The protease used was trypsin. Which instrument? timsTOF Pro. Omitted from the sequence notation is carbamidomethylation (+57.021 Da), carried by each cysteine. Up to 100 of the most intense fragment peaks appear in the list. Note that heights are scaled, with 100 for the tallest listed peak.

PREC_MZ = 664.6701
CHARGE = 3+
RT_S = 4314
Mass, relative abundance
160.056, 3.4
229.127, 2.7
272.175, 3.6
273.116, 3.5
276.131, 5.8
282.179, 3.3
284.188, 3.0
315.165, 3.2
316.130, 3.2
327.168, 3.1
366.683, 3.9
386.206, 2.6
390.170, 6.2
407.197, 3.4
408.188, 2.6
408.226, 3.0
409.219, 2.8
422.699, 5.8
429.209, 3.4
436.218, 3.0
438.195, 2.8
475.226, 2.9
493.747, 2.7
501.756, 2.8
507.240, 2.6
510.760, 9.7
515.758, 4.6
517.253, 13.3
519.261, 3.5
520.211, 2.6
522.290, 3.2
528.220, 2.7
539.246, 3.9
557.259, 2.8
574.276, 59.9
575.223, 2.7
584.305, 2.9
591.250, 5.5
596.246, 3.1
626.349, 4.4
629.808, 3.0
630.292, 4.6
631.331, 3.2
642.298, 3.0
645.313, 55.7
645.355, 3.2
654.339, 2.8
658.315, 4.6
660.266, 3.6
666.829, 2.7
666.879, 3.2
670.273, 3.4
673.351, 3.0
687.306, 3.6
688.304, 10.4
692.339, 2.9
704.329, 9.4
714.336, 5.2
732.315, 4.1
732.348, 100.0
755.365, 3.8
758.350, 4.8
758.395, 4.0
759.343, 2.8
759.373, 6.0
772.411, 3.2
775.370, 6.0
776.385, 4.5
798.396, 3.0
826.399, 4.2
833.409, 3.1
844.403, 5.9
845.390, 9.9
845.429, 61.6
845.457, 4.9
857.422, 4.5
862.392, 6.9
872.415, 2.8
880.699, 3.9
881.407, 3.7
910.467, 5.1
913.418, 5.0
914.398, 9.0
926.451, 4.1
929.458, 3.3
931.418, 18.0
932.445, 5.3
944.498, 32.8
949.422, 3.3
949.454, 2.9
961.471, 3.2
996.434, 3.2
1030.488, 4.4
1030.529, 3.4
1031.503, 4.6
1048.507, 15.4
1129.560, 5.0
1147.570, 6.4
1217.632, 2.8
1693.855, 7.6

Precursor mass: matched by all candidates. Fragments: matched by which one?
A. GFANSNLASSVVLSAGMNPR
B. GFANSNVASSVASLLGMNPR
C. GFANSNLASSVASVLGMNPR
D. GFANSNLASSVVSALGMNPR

The peptide is GFANSNLASSVVLSAGMNPR (A). Compare the matched b and y ions: 20 for A, 7 for B, 15 for C and 17 for D.

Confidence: confident, 99%
Peaks accounted for: 732.348 y7+, 845.429 y8+, 574.276 y5+, 645.313 y6+, 944.498 y9+, 931.418 b10-H2O+, 1048.507 b11+, 517.253 y4+, 845.390 b9-NH3+, 704.329 b7+, 862.392 b9+, 1147.570 b12+, 390.170 b4+, 775.370 b8+, 844.403 b9-H2O+, 276.131 b3+, 591.250 b6+, 714.336 y7-H2O+, 1129.560 b12-H2O+, 758.350 b8-NH3+, 1030.488 b11-H2O+, 758.395 y15++, 366.683 y7++, 272.175 y2+, 687.306 b7-NH3+, 429.209 int. NSNL, 949.422 b10+, 315.165 int. SNL, 522.290 y10++, 557.259 y5-NH3+, 1217.632 y12+